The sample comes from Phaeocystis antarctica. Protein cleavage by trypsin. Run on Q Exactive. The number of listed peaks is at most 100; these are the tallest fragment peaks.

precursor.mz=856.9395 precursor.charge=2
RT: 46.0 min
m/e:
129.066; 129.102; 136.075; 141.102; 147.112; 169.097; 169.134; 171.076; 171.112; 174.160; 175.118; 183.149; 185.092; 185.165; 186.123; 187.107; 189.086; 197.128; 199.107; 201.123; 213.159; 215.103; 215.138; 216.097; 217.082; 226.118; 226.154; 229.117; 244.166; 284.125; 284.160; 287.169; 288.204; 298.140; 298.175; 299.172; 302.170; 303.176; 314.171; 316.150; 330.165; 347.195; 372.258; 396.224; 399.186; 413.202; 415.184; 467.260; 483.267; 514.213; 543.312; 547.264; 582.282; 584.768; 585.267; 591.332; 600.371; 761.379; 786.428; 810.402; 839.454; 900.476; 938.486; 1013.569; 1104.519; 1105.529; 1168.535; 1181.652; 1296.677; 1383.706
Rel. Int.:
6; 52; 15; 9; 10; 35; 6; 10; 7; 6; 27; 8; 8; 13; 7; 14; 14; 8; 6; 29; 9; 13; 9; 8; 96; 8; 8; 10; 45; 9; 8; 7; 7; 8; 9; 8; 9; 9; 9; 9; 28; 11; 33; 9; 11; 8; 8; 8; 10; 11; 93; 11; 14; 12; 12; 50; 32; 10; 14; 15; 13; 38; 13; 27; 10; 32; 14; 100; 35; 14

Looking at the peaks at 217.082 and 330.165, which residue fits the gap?
For a gap of 113.083, the match is leucine or isoleucine (L/I), with residue mass 113.084.

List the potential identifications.
TDLSDPALNADLDKPK - 99%

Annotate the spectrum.
129.102 y1-H2O, 141.102 int. PA-CO, 147.112 y1, 169.097 int. PA, 189.086 a2, 201.123 int. LS, 217.082 b2, 226.154 y2-H2O, 229.117 int. DL, 244.166 y2, 284.125 int. DPA, 298.140 int. DLS-H2O, 299.172 int. ALN, 302.170 a3, 316.150 int. DLS, 330.165 b3, 372.258 y3, 396.224 int. PALN, 399.186 b4-H2O, 413.202 int. LSDP, 415.184 int. ADLD, 467.260 int. PALNA, 514.213 b5-H2O, 591.332 y11²⁺, 600.371 y5, 786.428 y7, 900.476 y8, 1013.569 y9, 1181.652 y11, 1296.677 y12, 1383.706 y13

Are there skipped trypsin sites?
No missed cleavages.

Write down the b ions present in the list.
b2 and b3.

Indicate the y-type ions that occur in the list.
y1, y2, y3, y5, y7, y8, y9, y11, y12 and y13.

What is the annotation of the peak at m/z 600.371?
The peak at m/z 600.371 is y5: the last 5 residues (LDKPK), charge 1+.